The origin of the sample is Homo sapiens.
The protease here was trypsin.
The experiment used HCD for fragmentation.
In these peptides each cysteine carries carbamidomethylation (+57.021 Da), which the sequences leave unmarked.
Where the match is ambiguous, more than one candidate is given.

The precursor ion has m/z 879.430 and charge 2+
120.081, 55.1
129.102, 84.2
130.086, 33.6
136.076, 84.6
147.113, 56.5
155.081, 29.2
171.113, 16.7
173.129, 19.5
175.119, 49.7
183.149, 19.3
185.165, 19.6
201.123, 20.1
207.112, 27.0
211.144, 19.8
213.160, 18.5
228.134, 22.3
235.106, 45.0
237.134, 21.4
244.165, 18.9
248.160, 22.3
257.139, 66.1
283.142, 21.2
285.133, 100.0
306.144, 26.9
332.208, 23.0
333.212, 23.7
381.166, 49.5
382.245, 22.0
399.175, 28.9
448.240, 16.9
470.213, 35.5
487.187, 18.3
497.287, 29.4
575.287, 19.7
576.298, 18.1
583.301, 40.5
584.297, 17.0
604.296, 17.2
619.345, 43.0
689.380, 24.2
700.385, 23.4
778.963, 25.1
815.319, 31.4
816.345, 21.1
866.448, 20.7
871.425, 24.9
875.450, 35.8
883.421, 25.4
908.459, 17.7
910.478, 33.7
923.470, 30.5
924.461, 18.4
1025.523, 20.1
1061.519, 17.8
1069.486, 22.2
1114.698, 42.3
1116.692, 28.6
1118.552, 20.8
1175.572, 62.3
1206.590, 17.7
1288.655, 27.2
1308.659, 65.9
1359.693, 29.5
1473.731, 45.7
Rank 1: HFNALGGWGELQN(+0.98)SVK
Certainty: 0.95
Elemental formula: C79H116N22O24
Calculated monoisotopic mass: 1756.8533 Da
Bonds covered: 12 of 15
Observed mass: 1756.845 Da
Order not fixed by the main ion series: H1-F2, G9-E10, S14-V15
What each peak is: 147.113 -> y1 | 333.212 -> y3 | 448.240 -> y4 | 576.298 -> y5 | 689.380 -> y6 | 875.450 -> y8 | 1061.519 -> y9 | 1118.552 -> y10 | 1175.572 -> y11 | 1288.655 -> y12 | 1359.693 -> y13 | 1473.731 -> y14 | 285.133 -> b2 | 399.175 -> b3 | 470.213 -> b4 | 583.301 -> b5 | 883.421 -> b8 | 1069.486 -> b10 | 129.102 -> y1-H2O | 130.086 -> y1-NH3 | 381.166 -> b3-H2O | 257.139 -> a2 | 171.113 -> LG internal | 228.134 -> LGG internal | 120.081 -> Imm-F